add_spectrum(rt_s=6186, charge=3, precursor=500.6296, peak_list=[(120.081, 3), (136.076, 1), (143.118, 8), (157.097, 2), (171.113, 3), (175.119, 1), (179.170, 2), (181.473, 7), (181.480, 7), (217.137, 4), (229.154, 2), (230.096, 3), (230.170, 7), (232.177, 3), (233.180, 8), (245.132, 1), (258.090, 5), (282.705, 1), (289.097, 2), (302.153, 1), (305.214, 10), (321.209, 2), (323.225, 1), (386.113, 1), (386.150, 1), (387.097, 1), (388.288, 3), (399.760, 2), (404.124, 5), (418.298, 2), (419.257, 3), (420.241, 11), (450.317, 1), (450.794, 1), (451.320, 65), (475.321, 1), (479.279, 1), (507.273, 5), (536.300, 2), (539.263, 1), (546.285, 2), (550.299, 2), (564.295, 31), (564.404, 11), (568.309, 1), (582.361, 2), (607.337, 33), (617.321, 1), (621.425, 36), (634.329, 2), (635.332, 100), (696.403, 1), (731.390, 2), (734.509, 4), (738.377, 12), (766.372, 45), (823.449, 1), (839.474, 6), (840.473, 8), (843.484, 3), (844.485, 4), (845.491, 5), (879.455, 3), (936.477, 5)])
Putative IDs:
#1 (+304.21)-DSGAMLGLK(+304.21) | almost certain, 99%
Modifications: a TMTpro tag on the N-terminus and a TMTpro tag on K9
Molecular formula: C53[13C]14H116N12[15N]4O19S
Error: -0.3 ppm
Intensity explained: 77%
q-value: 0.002
Measured neutral mass: 1498.867 Da
Marked peaks: [(451.320, "y1"), (564.404, "y2"), (282.705, "y2++"), (621.425, "y3"), (734.509, "y4"), (420.241, "b1"), (507.273, "b2"), (564.295, "b3"), (635.332, "b4"), (766.372, "b5"), (879.455, "b6"), (936.477, "b7"), (546.285, "b3-H2O"), (617.321, "b4-H2O"), (479.279, "a2"), (536.300, "a3"), (607.337, "a4"), (738.377, "a5"), (143.118, "internal LG-CO"), (171.113, "internal LG"), (217.137, "internal ML-CO"), (245.132, "internal ML"), (302.153, "internal MLG"), (305.214, "whole tag")]

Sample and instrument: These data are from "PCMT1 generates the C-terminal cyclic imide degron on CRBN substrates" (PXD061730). The study covers Homo sapiens and Mus musculus. Cleavage enzyme: trypsin. Spectra from Orbitrap Eclipse, fragmentation method HCD.